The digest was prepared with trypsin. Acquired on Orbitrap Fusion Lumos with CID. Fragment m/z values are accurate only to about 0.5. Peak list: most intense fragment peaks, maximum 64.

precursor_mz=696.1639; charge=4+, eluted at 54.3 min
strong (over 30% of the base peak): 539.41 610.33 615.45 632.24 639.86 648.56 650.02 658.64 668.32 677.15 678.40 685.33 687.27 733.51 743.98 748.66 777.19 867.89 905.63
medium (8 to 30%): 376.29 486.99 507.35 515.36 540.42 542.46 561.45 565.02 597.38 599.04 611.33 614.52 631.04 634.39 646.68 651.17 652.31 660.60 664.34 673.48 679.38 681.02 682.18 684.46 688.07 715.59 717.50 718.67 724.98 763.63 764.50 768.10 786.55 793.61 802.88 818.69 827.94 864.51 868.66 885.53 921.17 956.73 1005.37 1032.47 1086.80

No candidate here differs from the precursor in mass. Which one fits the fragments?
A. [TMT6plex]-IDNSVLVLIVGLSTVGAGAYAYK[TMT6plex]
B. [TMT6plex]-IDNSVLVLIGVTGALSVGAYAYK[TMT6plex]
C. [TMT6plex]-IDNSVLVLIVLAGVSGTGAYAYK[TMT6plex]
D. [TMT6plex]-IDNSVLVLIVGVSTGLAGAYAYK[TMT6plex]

The answer is A. Tally of matched b and y ions: 11 for A, 6 for B, 7 for C and 7 for D.

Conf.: very strong
Peak annotations: 677.15 (b11++); 733.51 (b12++); 539.41 (y2); 777.19 (b13++); 905.63 (b16++); 658.64 (y11++); 743.98 (y13++); 610.33 (y3); 615.45 (y10++); 565.02 (y9++); 376.29 (y1); 818.69 (b14-H2O++); 1005.37 (b19++); 793.61 (y14++); 715.59 (y12++); 540.42 (y2 iso1); 486.99 (y7++); 1086.80 (b20++)